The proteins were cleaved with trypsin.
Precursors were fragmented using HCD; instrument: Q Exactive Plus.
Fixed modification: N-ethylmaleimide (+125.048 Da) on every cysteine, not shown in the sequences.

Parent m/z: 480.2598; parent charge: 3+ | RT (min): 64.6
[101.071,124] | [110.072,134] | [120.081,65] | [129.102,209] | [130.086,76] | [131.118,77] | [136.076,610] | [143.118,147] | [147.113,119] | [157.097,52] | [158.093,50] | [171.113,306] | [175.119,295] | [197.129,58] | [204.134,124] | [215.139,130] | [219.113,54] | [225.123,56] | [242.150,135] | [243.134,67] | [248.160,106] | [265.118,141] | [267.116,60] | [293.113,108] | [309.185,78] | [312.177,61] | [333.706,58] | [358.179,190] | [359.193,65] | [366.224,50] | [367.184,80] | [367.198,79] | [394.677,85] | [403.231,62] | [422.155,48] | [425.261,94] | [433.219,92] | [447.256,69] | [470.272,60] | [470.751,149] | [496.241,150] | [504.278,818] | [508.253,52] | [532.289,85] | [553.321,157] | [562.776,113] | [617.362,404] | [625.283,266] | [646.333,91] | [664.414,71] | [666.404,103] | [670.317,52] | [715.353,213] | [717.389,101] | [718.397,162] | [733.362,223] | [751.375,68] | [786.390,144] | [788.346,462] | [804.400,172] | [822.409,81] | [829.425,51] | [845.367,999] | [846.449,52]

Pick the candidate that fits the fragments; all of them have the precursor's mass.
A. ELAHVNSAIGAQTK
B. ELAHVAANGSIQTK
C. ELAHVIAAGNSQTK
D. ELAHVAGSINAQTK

Choose A, ELAHVNSAIGAQTK. Tally of matched b and y ions: 9 for A, 4 for B, 5 for C and 5 for D.

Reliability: secure
Identified fragments:
* 147.113 = y1
* 248.160 = y2
* 447.256 = y4
* 504.278 = y5
* 617.362 = y6
* 309.185 = y6^2
* 243.134 = b2
* 751.375 = b7
* 822.409 = b8
* 129.102 = y1-H2O
* 130.086 = y1-NH3
* 359.193 = y3-NH3
* 225.123 = b2-H2O
* 433.219 = b4-H2O
* 646.333 = b6-H2O
* 733.362 = b7-H2O
* 367.184 = b7-H2O^2
* 804.400 = b8-H2O
* 215.139 = a2
* 242.150 = int(AIG)
* 101.071 = immonium Q
* 110.072 = immonium H
Likely co-fragmented peptide: LGYEEYGK [z=2] - b2 171.113, y2 204.134, y3 367.198, y4 496.241, y5 625.283, y6 788.346, y7 845.367